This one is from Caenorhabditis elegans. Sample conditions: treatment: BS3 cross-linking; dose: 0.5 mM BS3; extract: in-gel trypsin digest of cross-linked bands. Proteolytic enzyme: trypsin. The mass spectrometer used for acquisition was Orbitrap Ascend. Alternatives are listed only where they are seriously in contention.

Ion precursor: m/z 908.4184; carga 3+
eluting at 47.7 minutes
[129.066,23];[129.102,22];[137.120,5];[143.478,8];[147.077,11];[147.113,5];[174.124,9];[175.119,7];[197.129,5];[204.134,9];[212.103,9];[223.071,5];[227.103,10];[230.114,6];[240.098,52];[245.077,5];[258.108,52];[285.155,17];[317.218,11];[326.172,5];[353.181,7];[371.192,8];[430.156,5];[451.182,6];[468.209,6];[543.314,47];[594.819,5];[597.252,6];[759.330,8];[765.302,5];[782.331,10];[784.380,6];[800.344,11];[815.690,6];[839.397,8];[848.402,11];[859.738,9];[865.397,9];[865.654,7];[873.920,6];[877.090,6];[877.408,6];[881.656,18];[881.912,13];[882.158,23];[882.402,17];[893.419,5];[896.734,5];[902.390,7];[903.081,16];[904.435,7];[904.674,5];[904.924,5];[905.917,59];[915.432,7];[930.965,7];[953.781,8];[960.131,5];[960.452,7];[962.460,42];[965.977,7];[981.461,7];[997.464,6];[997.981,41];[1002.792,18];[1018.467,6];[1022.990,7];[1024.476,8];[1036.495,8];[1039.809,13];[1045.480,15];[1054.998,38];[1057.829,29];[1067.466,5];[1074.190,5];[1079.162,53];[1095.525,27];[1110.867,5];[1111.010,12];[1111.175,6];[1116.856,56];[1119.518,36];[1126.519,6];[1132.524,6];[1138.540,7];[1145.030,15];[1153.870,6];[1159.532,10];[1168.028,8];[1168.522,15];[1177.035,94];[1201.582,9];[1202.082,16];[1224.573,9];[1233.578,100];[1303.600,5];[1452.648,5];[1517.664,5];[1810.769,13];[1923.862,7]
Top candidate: (ac)-SQLDENAIDEQESYRNM(ox)VPEIGK
Confidence in the match: about even, 55%
Competing matches: -
Neutral mass: 2722.233 Da
Ions assigned:
y1	147.11
y2	204.13
y3	317.22
y5	543.31
y14 2+	848.40
y15 2+	905.92
y16 2+	962.46
y17 2+	997.98
y18 2+	1055.00
y19 2+	1119.52
y20 2+	1177.04
y21 2+	1233.58
b2	258.11
b3	371.19
b7	800.34
y1-H2O	129.10
y14-H2O 2+	839.40
y15-CH4SO 2+	873.92
y17-CH4SO 2+	965.98
y19-NH3 2+	1111.01
y20-CH4SO 2+	1145.03
y20-H2O 2+	1168.03
y20-NH3 2+	1168.52
y21-CH4SO 2+	1201.58
y21-H2O 2+	1224.57
b2-H2O	240.10
b3-H2O	353.18
b4-H2O	468.21
b5-H2O	597.25
b7-H2O	782.33
b15-NH3 2+	902.39
a2	230.11
internal VP	197.13
internal PE	227.10
internal DE	245.08
internal VPE	326.17
internal DENA	430.16
y21-CH4SO 2+ iso1	1202.08